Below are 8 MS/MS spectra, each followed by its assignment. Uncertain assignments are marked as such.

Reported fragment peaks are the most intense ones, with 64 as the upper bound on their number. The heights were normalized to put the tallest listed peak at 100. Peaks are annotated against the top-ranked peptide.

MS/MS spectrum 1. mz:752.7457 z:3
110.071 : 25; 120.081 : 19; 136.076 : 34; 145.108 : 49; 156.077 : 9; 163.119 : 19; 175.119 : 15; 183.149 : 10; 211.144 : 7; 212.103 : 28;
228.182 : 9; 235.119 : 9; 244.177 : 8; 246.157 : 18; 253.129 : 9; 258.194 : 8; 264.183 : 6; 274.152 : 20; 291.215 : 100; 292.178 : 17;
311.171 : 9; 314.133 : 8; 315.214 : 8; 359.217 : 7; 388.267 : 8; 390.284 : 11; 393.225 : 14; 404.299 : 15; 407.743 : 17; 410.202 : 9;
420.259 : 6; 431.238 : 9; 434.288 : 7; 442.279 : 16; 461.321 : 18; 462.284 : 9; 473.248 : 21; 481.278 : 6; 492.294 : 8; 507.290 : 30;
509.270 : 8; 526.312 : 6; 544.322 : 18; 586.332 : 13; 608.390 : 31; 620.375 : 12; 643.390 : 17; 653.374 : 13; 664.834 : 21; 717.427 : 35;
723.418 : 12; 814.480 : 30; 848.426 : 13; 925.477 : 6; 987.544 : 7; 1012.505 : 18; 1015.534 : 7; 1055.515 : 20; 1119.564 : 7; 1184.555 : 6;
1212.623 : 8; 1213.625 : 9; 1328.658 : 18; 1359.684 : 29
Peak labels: 291.215: y1 +K[iTRAQ4plex], 420.259: y2 +E, 507.290: y3 +S, 620.375: y4 +L, 717.427: y5 +P, 359.217: y5²⁺, 814.480: y6 +P, 407.743: y6²⁺, 274.152: b1 +[iTRAQ4plex]-E, 1015.534: b7, 1213.625: b9 +PT, 1328.658: b10 +D, 664.834: b10²⁺, 246.157: a1, 987.544: a7, 314.133: PTD internal, 136.076: immonium Y, 145.108: whole tag
Likeliest peptide: [iTRAQ4plex]-EPDRYPLPTDLPPLSEK[iTRAQ4plex] picked at isotope +1 (confident, 99%)
Formula: C97[13C]6H163N23[15N]2O31
Bonds covered: 10 of 16
Stretches of unproven order: P2-L7, P8-T9

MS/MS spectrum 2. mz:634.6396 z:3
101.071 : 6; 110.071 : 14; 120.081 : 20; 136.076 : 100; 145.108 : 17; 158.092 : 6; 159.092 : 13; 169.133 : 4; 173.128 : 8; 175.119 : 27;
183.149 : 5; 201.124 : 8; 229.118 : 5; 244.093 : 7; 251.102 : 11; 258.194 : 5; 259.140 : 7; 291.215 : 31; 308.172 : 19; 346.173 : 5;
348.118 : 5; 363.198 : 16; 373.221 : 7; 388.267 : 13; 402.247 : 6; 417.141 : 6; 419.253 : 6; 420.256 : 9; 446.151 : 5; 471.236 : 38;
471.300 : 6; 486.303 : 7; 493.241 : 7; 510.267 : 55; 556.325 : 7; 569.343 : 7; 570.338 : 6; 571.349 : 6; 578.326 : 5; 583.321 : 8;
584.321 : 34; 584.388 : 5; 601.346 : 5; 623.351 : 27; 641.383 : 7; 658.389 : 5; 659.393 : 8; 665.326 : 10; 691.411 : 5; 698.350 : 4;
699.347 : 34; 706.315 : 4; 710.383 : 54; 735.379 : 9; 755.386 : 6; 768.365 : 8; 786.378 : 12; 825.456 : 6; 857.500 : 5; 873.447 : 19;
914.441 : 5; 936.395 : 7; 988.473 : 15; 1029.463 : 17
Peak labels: 175.119: y1 +R, 363.198: y3 +ST, 510.267: y4 +F, 623.351: y5 +I, 710.383: y6 +S, 873.447: y7 +Y, 988.473: y8 +D, 308.172: b1 +[iTRAQ4plex]-Y, 471.236: b2 +Y, 584.321: b3 +I, 699.347: b4 +N[Deamidated], 786.378: b5 +S, 914.441: b6 +Q, 1029.463: b7 +D, 158.092: y1-NH3, 259.140: y2-NH3, 346.173: y3-NH3, 493.241: y4-NH3, 768.365: b5-H2O, 556.325: a3, 173.128: SI-CO internal, 201.124: SI internal, 229.118: IN[Deamidated] internal, 244.093: QD internal, 251.102: YS internal, 446.151: N[Deamidated]SQD internal, 101.071: immonium Q, 120.081: immonium F, 136.076: immonium Y, 145.108: whole tag
Likeliest peptide: [iTRAQ4plex]-YYIN[Deamidated]SQDYSIFSTR (confident, 99%)
Formula: C84[13C]3H124N19[15N]O28
Bonds covered: 12 of 13
Stretches of unproven order: S12-T13

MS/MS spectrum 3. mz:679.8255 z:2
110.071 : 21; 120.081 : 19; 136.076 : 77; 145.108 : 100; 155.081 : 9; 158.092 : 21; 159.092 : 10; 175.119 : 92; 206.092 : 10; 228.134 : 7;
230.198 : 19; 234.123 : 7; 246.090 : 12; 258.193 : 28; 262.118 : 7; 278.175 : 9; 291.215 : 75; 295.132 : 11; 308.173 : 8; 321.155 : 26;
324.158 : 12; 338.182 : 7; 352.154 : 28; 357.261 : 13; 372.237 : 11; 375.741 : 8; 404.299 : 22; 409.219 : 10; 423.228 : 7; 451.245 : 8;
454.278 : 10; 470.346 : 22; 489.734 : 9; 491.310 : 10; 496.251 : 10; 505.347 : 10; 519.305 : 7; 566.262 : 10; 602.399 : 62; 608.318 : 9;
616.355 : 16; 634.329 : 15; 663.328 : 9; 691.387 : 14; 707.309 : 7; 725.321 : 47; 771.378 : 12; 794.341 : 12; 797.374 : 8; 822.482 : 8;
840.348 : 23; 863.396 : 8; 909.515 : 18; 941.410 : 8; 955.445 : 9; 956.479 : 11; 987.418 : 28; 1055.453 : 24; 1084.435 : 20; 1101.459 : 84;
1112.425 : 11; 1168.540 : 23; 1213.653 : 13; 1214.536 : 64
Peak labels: 175.119: y1 +R, 338.182: y2 +Y, 409.219: y3 +A, 496.251: y4 +S, 725.321: y6 +S[Formyl]N, 840.348: y7 +D, 987.418: y8 +F, 1101.459: y9 +N, 258.193: b1 +[iTRAQ4plex]-I, 372.237: b2 +N, 519.305: b3 +F, 634.329: b4 +D, 863.396: b6 +S[Formyl]N, 158.092: y1-NH3, 321.155: y2-NH3, 707.309: y6-H2O, 1084.435: y9-NH3, 230.198: a1, 491.310: a3, 234.123: NF-CO internal, 262.118: NF internal, 120.081: immonium F, 136.076: immonium Y, 145.108: whole tag
Likeliest peptide: [iTRAQ4plex]-INFDS[Formyl]NSAYR (fairly confident, 85%)
Formula: C56[13C]3H87N16[15N]O20
Bonds covered: 8 of 9
Stretches of unproven order: S5-N6

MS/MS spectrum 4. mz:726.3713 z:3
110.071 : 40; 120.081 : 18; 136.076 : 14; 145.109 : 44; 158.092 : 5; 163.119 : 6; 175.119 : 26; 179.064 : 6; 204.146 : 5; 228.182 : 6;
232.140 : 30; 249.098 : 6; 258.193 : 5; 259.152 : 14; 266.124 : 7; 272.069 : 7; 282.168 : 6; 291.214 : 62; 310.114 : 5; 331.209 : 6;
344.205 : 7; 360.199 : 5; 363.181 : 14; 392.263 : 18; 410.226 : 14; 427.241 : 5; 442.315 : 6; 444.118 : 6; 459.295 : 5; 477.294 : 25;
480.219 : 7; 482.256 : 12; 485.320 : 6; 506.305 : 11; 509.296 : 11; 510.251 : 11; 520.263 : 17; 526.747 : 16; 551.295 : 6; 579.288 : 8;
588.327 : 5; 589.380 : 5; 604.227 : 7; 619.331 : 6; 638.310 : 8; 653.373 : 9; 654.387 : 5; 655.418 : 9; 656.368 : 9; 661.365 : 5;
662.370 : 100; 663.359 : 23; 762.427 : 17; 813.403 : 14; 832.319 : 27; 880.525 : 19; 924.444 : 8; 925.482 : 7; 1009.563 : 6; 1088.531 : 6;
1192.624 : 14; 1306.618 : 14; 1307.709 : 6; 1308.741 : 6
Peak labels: 291.214: y1 +K[iTRAQ4plex], 477.294: y2 +W, 663.359: y4 +GE, 762.427: y5 +V, 925.482: y6 +Y, 282.168: b1 +[iTRAQ4plex]-H, 410.226: b2 +Q, 509.296: b3 +V, 656.368: b4 +F, 588.327: y3-H2O, 310.114: GDH internal, 110.071: immonium H, 120.081: immonium F, 136.076: immonium Y, 145.109: whole tag
Likeliest peptide: [iTRAQ4plex]-HQVFAVN[Deamidated]GDHYVGEWK[iTRAQ4plex] picked at isotope +2 (leaning, 70%); or [iTRAQ4plex]-HQVFAVNGDHYVGEWK[iTRAQ4plex] picked at isotope +3 (doubtful, 20%)
A deamidated peptide is hard to tell from a heavier isotope of the unmodified one.

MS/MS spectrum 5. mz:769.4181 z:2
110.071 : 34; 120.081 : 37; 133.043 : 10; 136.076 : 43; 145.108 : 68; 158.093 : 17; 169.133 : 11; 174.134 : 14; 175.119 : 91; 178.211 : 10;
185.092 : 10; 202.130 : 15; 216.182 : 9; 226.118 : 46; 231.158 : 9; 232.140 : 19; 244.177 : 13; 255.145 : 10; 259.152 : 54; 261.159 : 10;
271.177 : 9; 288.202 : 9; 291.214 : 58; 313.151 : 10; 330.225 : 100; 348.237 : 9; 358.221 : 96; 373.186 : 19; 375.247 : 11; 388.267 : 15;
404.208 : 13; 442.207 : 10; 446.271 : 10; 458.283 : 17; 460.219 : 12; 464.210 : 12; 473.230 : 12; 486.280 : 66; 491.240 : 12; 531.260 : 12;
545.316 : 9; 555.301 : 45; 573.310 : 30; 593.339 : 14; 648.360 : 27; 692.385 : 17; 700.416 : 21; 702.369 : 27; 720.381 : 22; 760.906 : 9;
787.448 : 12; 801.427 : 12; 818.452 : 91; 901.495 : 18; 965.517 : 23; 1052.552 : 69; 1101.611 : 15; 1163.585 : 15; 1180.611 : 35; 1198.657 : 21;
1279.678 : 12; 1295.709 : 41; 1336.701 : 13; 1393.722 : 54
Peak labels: 175.119: y1 +R, 288.202: y2 +L, 446.271: y4 +SA, 593.339: y5 +F, 818.452: y7 +PQ, 965.517: y8 +F, 1052.552: y9 +S, 1180.611: y10 +Q, 1279.678: y11 +V, 1336.701: y12 +G, 202.130: b1 +[iTRAQ4plex]-G, 259.152: b2 +G, 358.221: b3 +V, 486.280: b4 +Q, 573.310: b5 +S, 720.381: b6 +F, 158.093: y1-NH3, 271.177: y2-NH3, 801.427: y7-NH3, 1163.585: y10-NH3, 555.301: b5-H2O, 702.369: b6-H2O, 174.134: a1, 231.158: a2, 330.225: a3, 458.283: a4, 545.316: a5, 692.385: a6, 760.906: prec-NH3²⁺, 226.118: PQ internal, 373.186: FPQ internal, 460.219: QSFP internal, 120.081: immonium F, 145.108: whole tag
Likeliest peptide: [iTRAQ4plex]-GGVQSFPQFSALR (confident, 99%)
Formula: C67[13C]3H108N19[15N]O19
Bonds covered: 10 of 12
Stretches of unproven order: P7-Q8, S10-A11

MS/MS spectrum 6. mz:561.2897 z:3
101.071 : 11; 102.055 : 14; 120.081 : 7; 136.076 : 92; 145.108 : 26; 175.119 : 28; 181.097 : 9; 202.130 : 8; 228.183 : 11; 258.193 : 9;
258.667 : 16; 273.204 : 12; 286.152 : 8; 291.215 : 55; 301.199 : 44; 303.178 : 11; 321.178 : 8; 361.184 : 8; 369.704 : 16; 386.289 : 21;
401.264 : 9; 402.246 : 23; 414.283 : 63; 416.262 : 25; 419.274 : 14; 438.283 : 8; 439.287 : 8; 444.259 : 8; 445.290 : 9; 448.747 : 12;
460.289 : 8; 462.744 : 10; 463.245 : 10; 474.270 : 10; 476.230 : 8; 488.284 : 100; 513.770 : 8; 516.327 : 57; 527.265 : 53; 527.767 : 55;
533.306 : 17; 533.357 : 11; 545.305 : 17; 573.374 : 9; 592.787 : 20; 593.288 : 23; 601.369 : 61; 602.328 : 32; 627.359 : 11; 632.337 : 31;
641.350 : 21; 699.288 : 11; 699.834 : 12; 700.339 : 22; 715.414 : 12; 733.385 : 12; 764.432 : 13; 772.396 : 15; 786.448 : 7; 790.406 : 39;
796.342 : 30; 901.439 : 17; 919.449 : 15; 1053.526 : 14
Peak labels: 175.119: y1 +R, 699.288: y6, 796.342: y7 +P, 361.184: b2 +[iTRAQ4plex]-TD, 474.270: b3 +I, 602.328: b4 +Q, 715.414: b5 +I, 786.448: b6 +A, 101.071: immonium Q, 136.076: immonium Y, 145.108: whole tag
Likeliest peptide: [iTRAQ4plex]-TDIQIAVPSGC[Carbamidomethyl]YGR picked at isotope +1 (fairly confident, 85%)
Formula: C69[13C]3H117N20[15N]O23S
Bonds covered: 8 of 13
Stretches of unproven order: T1-D2, S9-G13

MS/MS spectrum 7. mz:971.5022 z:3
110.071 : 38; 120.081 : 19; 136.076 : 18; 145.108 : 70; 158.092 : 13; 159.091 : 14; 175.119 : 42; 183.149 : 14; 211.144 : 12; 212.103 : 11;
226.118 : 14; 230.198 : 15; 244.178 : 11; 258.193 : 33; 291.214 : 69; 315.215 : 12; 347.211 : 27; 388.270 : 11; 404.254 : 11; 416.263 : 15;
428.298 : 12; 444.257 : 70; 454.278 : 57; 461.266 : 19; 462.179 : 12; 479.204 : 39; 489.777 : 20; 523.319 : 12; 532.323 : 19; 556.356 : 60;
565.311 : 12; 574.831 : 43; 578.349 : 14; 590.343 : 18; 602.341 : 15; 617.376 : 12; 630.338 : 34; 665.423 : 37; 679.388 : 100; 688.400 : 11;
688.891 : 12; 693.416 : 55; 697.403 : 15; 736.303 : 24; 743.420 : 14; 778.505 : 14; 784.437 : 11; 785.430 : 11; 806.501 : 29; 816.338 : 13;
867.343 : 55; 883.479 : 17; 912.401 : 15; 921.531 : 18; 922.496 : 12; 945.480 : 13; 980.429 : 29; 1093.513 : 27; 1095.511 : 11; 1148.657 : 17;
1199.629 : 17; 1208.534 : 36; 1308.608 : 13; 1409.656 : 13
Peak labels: 175.119: y1 +R, 479.204: y4 +SGC[Carbamidomethyl], 736.303: y6 +QE, 867.343: y7 +M, 980.429: y8 +L, 1093.513: y9 +L, 1208.534: y10 +D, 258.193: b1 +[iTRAQ4plex]-L, 428.298: b3 +IG, 556.356: b4 +Q, 693.416: b5 +H, 347.211: b5²⁺, 806.501: b6 +L, 921.531: b7 +N[Deamidated], 461.266: b7²⁺, 489.777: b8²⁺ +G, 1148.657: b10 +LG, 574.831: b10²⁺, 688.400: b12²⁺ +LN, 158.092: y1-NH3, 462.179: y4-NH3, 679.388: b12-H2O²⁺, 743.420: b13-H2O²⁺, 230.198: a1, 665.423: a5, 778.505: a6, 110.071: immonium H, 145.108: whole tag
Likeliest peptide: [iTRAQ4plex]-LIGQHLN[Deamidated]GLGLNQTVDLLMQESGC[Carbamidomethyl]R picked at isotope +1 (fairly confident, 90%)
Formula: C120[13C]3H207N36[15N]O40S2
Bonds covered: 16 of 24
Stretches of unproven order: I2-G3, L9-G10, L11-N12, Q13-V15, Q20-E21, S22-C24

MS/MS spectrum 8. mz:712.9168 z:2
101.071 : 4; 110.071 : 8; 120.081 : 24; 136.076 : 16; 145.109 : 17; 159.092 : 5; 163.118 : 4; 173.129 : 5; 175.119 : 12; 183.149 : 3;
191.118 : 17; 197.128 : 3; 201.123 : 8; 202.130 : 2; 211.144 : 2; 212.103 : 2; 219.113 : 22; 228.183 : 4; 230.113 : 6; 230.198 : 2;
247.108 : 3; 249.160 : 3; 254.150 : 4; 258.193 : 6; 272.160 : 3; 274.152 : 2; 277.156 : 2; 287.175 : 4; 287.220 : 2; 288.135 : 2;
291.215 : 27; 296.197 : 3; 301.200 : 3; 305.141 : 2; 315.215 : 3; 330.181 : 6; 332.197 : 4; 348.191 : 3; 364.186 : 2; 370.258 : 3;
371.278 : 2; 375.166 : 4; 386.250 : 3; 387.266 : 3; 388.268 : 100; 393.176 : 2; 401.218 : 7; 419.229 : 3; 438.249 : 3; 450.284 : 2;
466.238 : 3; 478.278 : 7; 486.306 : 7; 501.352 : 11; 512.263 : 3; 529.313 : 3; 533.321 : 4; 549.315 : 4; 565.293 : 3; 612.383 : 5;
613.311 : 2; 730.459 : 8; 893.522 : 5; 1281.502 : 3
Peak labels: 291.215: y1 +K[iTRAQ4plex], 388.268: y2 +P, 501.352: y3 +L, 730.459: y5 +TQ, 893.522: y6 +Y, 219.113: b2 +FA, 332.197: b3 +L, 419.229: b4 +S, 370.258: y2-H2O, 612.383: y4-NH3, 401.218: b4-H2O, 191.118: a2, 173.129: LS-CO internal, 183.149: LP-CO internal, 201.123: LS internal, 211.144: LP internal, 212.103: TQ-H2O internal, 230.113: TQ internal, 249.160: LY-CO internal, 254.150: ALS-H2O internal, 272.160: ALS internal, 277.156: LY internal, 364.186: SLY internal, 375.166: YTQ-H2O internal, 393.176: YTQ internal, 101.071: immonium Q, 120.081: immonium F, 136.076: immonium Y, 145.109: whole tag
Likeliest peptide: FALSLYTQLPK[iTRAQ4plex] (confident, 99%)
Formula: C66[13C]3H109N14[15N]O17
Bonds covered: 8 of 10
Stretches of unproven order: F1-A2, T7-Q8

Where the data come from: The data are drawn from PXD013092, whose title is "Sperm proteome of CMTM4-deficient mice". The sample is from Mus musculus. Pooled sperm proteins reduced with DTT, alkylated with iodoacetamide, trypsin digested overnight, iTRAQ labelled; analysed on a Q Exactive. Proteins were cut into peptides with trypsin. Instrument: Q Exactive.